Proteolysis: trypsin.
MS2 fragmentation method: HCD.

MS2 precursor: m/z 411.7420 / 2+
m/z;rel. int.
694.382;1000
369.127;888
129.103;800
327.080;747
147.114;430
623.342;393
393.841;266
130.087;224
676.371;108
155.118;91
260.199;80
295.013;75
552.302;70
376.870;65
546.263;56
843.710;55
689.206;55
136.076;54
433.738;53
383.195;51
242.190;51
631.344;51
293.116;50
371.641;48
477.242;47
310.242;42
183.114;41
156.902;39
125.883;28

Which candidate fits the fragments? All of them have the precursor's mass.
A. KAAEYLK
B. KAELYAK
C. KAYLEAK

Chosen: A (KAAEYLK). For the b and y ions, the match counts are 6 for A, 4 for B and 4 for C.

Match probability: 99%
Annotated peaks: y6 at 694.382, y1-H2O at 129.103, y1 at 147.114, y5 at 623.342, y1-NH3 at 130.087, b6 at 676.371, y2 at 260.199, y4 at 552.302, b5-NH3 at 546.263, imm Y at 136.076, b4-NH3 at 383.195, y2-H2O at 242.190, internal EY at 293.116, b2-NH3 at 183.114